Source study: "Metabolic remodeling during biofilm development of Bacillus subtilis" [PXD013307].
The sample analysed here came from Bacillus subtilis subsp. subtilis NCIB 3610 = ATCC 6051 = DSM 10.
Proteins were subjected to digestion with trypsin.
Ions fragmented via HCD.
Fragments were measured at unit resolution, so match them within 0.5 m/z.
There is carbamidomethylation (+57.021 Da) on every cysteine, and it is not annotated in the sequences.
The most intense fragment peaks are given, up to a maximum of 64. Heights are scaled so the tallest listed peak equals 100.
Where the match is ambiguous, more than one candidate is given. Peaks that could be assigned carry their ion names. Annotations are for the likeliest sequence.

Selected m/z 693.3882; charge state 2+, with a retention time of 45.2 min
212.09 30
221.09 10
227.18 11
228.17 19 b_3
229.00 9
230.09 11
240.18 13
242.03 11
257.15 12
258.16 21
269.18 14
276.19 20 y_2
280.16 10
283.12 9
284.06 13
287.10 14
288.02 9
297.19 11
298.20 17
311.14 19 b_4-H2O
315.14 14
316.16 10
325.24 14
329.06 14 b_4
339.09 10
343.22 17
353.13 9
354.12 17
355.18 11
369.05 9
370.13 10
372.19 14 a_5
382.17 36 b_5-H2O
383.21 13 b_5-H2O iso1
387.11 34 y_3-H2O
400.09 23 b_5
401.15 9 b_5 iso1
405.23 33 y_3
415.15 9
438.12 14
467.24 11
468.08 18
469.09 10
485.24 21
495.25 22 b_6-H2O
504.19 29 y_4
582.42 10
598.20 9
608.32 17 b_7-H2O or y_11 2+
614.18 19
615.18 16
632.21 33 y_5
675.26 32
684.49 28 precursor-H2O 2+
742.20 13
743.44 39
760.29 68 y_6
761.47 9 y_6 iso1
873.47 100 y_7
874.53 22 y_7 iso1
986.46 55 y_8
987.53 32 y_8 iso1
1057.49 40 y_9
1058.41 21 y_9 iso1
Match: GIGTALLQQVEEK
Confidence: firm
Molecular formula: C60H104N16O21
Monoisotopic mass: 1384.7562 Da
Intensity explained: 56%
Bonds covered: 9 of 12
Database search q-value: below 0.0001
Protein: Uncharacterized protein YdhI (ydhI, O05501)
Location: 78-90
Neutral mass: 1384.762 Da
Order not fixed by the main ion series: G1-G3, E12-K13